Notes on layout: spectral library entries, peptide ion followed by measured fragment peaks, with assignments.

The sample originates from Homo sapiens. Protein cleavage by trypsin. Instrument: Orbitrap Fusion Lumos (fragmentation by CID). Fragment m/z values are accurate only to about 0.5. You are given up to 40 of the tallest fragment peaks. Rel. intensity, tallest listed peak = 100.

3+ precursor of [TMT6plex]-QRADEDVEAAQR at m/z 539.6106
(472.87) 100 b6++
(350.79) 66 b4++
(490.53) 43
(673.44) 38 y6
(586.88) 38 b8++
(917.47) 31 y8
(594.36) 19
(722.08) 18 b11++
(622.46) 18 b9++
(445.24) 17 y4
(533.86) 16 precursor-H2O+++
(574.33) 16 y5
(518.68) 15
(730.25) 14
(657.85) 13 b10++
(730.94) 13
(415.22) 13 b5++
(530.35) 11
(674.43) 10 y6 isotope
(788.42) 10 y7
(386.24) 9
(927.50) 7 b6-NH3
(522.26) 7 b7++
(595.44) 7
(481.48) 7
(314.58) 6
(302.10) 6
(472.21) 5
(401.36) 5
(918.45) 5 y8 isotope
(723.07) 5
(424.26) 5
(484.25) 5
(666.49) 5
(899.43) 4 y8-H2O
(455.23) 4
(446.20) 4 y4 isotope
(499.64) 4
(572.95) 4
(731.89) 4
Estimated confidence: firm, 99%

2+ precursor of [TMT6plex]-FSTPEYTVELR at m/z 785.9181
(1006.55) 100 y8
(763.87) 88
(1283.64) 72 b9
(1194.61) 57 y10
(917.52) 33
(777.03) 32 precursor-H2O++
(1416.73) 30
(767.92) 30
(288.32) 29 y2
(1022.58) 25
(464.35) 23 b2
(565.39) 22 b3
(1341.73) 21
(1107.63) 20 y9
(377.26) 20 b1
(1414.67) 20
(981.67) 19
(1154.61) 18 b8
(519.32) 18
(549.23) 18
(982.40) 18
(954.39) 16 b6
(1413.60) 15
(765.08) 14
(791.38) 14 b5
(752.98) 13
(761.86) 13
(1055.56) 12 b7
(505.50) 11
(780.45) 11 y6
(521.13) 11
(477.46) 11
(1007.56) 11 y8 isotope
(547.43) 11 b3-H2O
(756.12) 10
(1412.75) 10
(774.09) 10
(537.28) 9 a3
(230.22) 9
(376.33) 9
Estimated confidence: firm, 99%

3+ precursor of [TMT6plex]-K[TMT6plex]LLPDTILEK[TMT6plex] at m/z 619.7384
(513.38) 100 b5++
(407.30) 83 b3++
(563.84) 50 b6++
(1044.66) 45 y7
(832.59) 44 y5
(505.34) 31 y2
(677.04) 29 b8++
(376.32) 28 y1
(850.33) 27
(350.75) 26 b2++
(393.25) 24
(852.08) 22
(613.65) 18
(813.63) 17 b3
(741.54) 17 b9++
(851.14) 16
(554.84) 12 b6-H2O++
(541.83) 12
(606.50) 11
(336.63) 11
(731.47) 10 y4
(514.17) 9
(294.23) 9 b1++
(814.59) 8
(611.20) 7
(1045.63) 7 y7 isotope
(598.36) 6
(605.07) 6
(833.60) 4 y5 isotope
(841.44) 4
(230.25) 4
(522.80) 4 y7++
(506.34) 4 y2 isotope
(1026.62) 4 y7-H2O
(280.18) 3
(1126.75) 3 b6
(604.33) 3
(732.50) 3
(564.56) 3
(700.59) 3 b2
Estimated confidence: firm, 99%

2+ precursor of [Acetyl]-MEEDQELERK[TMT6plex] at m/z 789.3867
(516.30) 100 y6++
(507.60) 35 y6-H2O++
(1420.64) 22
(638.37) 22 y8++
(573.87) 20 y7++
(376.31) 18 y1
(1419.69) 15
(515.42) 14 y2-NH3
(1421.77) 14
(1423.65) 14
(780.52) 12 precursor-H2O++
(886.52) 12 y5-NH3
(532.34) 12 y2
(387.73) 12
(757.52) 11 y4-NH3
(1202.48) 9 b9
(1220.48) 9
(700.41) 9
(702.91) 8 y9++
(768.45) 7
(644.36) 7 y3-NH3
(804.29) 7 b6
(629.38) 6 y8-H2O++
(564.95) 5 y7-H2O++
(771.61) 5
(1348.63) 5
(230.31) 5
(1014.73) 5 y6-NH3
(1129.67) 5 y7-NH3
(774.56) 4 y4
(674.36) 4
(710.65) 4
(374.26) 4
(903.72) 3 y5
(452.29) 3 y5++
(498.44) 3
(547.10) 3 b4
(873.53) 3
(661.50) 3 y3
(356.13) 3
Estimated confidence: firm, 99%

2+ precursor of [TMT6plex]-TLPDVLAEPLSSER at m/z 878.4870
(1312.69) 100 y12
(1100.61) 71 y10
(656.44) 62 b4
(688.40) 61 y6
(1068.63) 55 b8
(444.34) 30 b2
(1001.52) 17 y9
(331.27) 16 b1
(755.48) 16 b5
(1425.76) 15 y13
(939.63) 15 b7
(869.53) 15 precursor-H2O++
(1313.71) 11 y12 isotope
(888.48) 11 y8
(856.45) 9
(1601.85) 9
(868.56) 8 b6
(1599.87) 8
(1101.62) 8 y10 isotope
(817.42) 7 y7
(1598.84) 7
(416.33) 6 a2
(1581.86) 6 b13
(1526.84) 6
(671.38) 5 y6-NH3
(426.32) 5 b2-H2O
(1278.74) 5 b10
(1597.85) 4
(1215.61) 4 y11
(287.23) 4 y2-NH3
(1040.65) 4 a8
(400.35) 3 y7-H2O++
(1069.68) 3 b8 isotope
(657.55) 3 b4 isotope
(303.29) 3 a1
(689.38) 3 y6 isotope
(313.20) 3
(860.58) 3
(857.34) 3
(628.36) 3 a4
Estimated confidence: firm, 99%